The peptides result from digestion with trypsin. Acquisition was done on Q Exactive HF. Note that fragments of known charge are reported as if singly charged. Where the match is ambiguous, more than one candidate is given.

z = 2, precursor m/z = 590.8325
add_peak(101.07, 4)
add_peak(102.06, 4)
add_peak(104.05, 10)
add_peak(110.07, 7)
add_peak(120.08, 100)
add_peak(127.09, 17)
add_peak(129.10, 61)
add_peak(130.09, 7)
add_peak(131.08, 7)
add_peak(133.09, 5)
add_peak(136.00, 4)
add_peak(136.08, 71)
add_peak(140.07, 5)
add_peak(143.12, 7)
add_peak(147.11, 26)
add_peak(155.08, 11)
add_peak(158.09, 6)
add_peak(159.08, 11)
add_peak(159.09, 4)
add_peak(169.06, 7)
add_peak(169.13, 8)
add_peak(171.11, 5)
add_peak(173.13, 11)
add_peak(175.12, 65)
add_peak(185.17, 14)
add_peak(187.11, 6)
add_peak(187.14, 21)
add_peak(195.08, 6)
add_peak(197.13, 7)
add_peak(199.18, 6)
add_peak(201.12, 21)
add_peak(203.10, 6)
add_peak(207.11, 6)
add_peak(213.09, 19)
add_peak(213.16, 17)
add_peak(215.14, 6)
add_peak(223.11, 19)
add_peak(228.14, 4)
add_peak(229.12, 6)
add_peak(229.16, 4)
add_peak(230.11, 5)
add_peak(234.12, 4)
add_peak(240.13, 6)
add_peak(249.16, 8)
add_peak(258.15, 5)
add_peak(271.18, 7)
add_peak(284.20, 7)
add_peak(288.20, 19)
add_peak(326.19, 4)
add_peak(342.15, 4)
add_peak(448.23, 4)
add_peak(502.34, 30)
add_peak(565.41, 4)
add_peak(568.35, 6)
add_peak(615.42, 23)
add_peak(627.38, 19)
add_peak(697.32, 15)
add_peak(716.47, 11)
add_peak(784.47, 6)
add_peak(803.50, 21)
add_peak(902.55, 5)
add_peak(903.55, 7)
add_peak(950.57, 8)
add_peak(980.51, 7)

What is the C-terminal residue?
R, that is, arginine.

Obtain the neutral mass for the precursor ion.
In daltons, 1179.650, from (m/z − 1.00728) × 2.

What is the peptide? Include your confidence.
ETFSTLTLLR
Match confidence: 99%

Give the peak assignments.
a1 102.06, imm. F 120.08, y1-NH3 158.09, y1 175.12, a2 203.10, b2-H2O 213.09, y2-NH3 271.18, y2 288.20, y4 502.34, y5 615.42, y6 716.47, y7 803.50, y8 950.57

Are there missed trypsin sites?
Missed sites: 0.

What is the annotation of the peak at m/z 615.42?
m/z 615.42 = y5; the last 5 residues (LTLLR), charge 1+.

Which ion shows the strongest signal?
The m/z 120.08 peak is imm. F, meaning the immonium ion of phenylalanine.

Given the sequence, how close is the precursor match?
By calculation the m/z is 590.8322, which means an error of +0.4 ppm.